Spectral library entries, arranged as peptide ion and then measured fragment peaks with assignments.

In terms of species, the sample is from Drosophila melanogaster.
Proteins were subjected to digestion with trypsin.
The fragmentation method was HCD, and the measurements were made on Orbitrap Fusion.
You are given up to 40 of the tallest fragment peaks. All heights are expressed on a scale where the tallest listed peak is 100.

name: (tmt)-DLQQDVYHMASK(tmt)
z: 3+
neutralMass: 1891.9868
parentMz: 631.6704
136.076 35.60 [immonium Y]
193.109 14.77
230.171 31.98 [tag ion]
241.113 4.49 [internal HM-CO]
244.094 13.67 [internal QD]
269.108 14.81 [internal HM]
273.135 11.23 [internal YH-CO]
284.104 4.72
293.675 8.18
301.131 15.42 [internal YH]
322.134 4.81
338.100 3.90
345.198 21.25 [b1]
357.704 4.35
376.277 22.52 [y1]
400.200 4.05 [internal VYH]
401.727 18.02 [y5(2+)]
415.218 9.74
430.288 6.02 [a2]
432.172 3.92 [internal YHM]
458.283 28.88 [b2]
463.310 45.53 [y2]
475.310 7.93
534.347 100.00 [y3]
558.348 4.14 [a3]
586.343 37.87 [b3]
601.319 4.02
614.815 5.78 [b8(2+)]
615.317 7.91 [b8(2+)+i]
665.389 74.02 [y4]
714.403 8.38 [b4]
802.449 16.67 [y5]
829.430 76.37 [b5]
900.505 4.10 [a6]
928.500 26.54 [b6]
965.514 3.82 [y6]
1063.570 3.39 [a7]
1064.573 3.99 [y7]
1091.564 15.08 [b7]
1092.567 16.19 [b7+i]
END
Reliability: very strong

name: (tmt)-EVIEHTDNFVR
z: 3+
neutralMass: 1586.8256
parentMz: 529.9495
120.081 7.85 [immonium F]
158.092 6.60 [y1-NH3]
175.119 36.28 [y1]
221.103 8.07
230.170 23.69 [tag ion]
249.098 6.27 [internal EH-H2O]
257.160 7.35 [y2-NH3]
267.108 8.92 [internal EH]
331.217 9.40 [a1]
359.212 50.63 [b1]
376.275 8.26
419.236 14.95 [b5(2+)]
421.255 7.15 [y3]
430.286 19.76 [a2]
435.714 11.75 [y7-H2O(2+)]
436.215 13.54
445.220 6.37
458.280 100.00 [b2]
518.272 16.32 [y4-NH3]
520.328 10.05
523.945 7.79 [p-H2O(3+)]
524.279 32.93
527.775 6.72
535.298 52.93 [y4]
543.369 11.36 [a3]
558.344 8.40
571.364 68.55 [b3]
575.290 6.55 [b8-H2O(2+)]
575.791 8.47 [b8-H2O(2+)+i]
584.295 6.79 [b8(2+)]
584.797 8.81 [b8(2+)+i]
650.325 38.96 [y5]
672.412 19.42 [a4]
693.340 8.55
700.407 95.21 [b4]
751.372 65.04 [y6]
761.357 6.78
870.421 6.74 [y7-H2O]
888.432 14.32 [y7]
1018.476 6.31
END
Reliability: very strong